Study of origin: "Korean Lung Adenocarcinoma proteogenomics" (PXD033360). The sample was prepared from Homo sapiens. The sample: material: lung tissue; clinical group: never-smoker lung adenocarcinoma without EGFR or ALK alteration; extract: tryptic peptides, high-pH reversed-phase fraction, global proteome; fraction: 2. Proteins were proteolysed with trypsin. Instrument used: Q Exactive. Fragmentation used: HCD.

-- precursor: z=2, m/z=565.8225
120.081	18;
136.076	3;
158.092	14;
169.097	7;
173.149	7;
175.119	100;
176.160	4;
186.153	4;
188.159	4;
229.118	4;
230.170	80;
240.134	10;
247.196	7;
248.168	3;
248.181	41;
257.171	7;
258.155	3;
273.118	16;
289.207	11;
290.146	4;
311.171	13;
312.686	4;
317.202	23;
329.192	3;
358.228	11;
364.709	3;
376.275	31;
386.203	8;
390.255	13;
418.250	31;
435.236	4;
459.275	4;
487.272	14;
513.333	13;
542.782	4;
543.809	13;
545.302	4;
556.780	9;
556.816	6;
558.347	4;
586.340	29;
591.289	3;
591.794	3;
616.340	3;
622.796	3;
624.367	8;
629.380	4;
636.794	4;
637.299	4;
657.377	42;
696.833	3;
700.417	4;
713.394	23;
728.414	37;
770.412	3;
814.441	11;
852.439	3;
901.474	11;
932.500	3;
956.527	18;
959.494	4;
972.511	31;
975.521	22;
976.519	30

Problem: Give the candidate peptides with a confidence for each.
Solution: [TMT6plex]-STPAAALDR
Confidence: near certain

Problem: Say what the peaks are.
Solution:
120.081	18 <?>;
136.076	3 <?>;
158.092	14 <y1-NH3>;
169.097	7 <internal PA>;
173.149	7 <?>;
175.119	100 <y1>;
176.160	4 <?>;
186.153	4 <?>;
188.159	4 <?>;
229.118	4 <internal LD>;
230.170	80 <intact tag>;
240.134	10 <internal PAA>;
247.196	7 <?>;
248.168	3 <?>;
248.181	41 <?>;
257.171	7 <?>;
258.155	3 <?>;
273.118	16 <y2-NH3>;
289.207	11 <a1>;
290.146	4 <y2>;
311.171	13 <internal PAAA>;
312.686	4 <?>;
317.202	23 <b1>;
329.192	3 <?>;
358.228	11 <?>;
364.709	3 <?>;
376.275	31 <?>;
386.203	8 <y3-NH3>;
390.255	13 <a2>;
418.250	31 <b2>;
435.236	4 <?>;
459.275	4 <?>;
487.272	14 <?>;
513.333	13 <?>;
542.782	4 <?>;
543.809	13 <?>;
545.302	4 <y5>;
556.780	9 <?>;
556.816	6 <precursor-H2O++>;
558.347	4 <a4>;
586.340	29 <b4>;
591.289	3 <?>;
591.794	3 <?>;
616.340	3 <y6>;
622.796	3 <?>;
624.367	8 <?>;
629.380	4 <a5>;
636.794	4 <?>;
637.299	4 <?>;
657.377	42 <b5>;
696.833	3 <?>;
700.417	4 <a6>;
713.394	23 <y7>;
728.414	37 <b6>;
770.412	3 <?>;
814.441	11 <y8>;
852.439	3 <?>;
901.474	11 <?>;
932.500	3 <?>;
956.527	18 <b8>;
959.494	4 <?>;
972.511	31 <?>;
975.521	22 <?>;
976.519	30 <?>

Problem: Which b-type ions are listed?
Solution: b1, b2, b4, b5, b6 and b8.